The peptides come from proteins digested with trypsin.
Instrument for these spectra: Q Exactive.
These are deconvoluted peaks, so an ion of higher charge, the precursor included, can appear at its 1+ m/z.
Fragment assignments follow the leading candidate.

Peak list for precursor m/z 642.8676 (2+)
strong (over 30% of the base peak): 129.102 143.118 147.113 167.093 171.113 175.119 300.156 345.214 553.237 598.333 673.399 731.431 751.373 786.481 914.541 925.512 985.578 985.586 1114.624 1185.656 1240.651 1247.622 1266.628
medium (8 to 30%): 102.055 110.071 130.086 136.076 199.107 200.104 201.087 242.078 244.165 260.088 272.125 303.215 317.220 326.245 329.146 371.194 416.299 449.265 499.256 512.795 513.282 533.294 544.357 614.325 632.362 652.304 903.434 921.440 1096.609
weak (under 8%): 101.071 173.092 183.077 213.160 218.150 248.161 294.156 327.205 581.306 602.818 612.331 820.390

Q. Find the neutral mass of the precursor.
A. Take the m/z, subtract 1.00728, multiply what remains by 2, and you get 1283.721 Da.

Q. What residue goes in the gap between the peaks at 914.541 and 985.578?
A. Taking the difference yields 71.037, in agreement with alanine (A), residue mass 71.037.

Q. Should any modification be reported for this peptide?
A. Negative.

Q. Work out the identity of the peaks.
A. 175.119 (y(1)+ +R) | 303.215 (y(2)+ +K) | 416.299 (y(3)+ +L) | 544.357 (y(4)+ +Q) | 673.399 (y(5)+ +E) | 786.481 (y(6)+ +I) | 914.541 (y(7)+ +Q) | 985.578 (y(8)+ +A) | 1114.624 (y(9)+ +E) | 1185.656 (y(10)+ +A) | 171.113 (b(2)+ +VA) | 300.156 (b(3)+ +E) | 371.194 (b(4)+ +A) | 499.256 (b(5)+ +Q) | 612.331 (b(6)+ +I) | 449.265 (y(7)-NH3++) | 1096.609 (y(9)-H2O+) | 143.118 (a(2)+) | 173.092 (internal-AE-CO) | 183.077 (internal-AE-H2O) | 200.104 (internal-AQ) | 201.087 (internal-AE) | 272.125 (internal-AEA) | 329.146 (internal-EAQ) | 101.071 (imm Q) | 102.055 (imm E)

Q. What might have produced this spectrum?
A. VAEAQIEQLKR
Est. probability: 0.99

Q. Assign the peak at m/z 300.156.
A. At m/z 300.156 the ion is b(3)+, which denotes the first 3 residues (VAE), charge 1+.

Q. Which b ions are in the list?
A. b2, b3, b4, b5 and b6.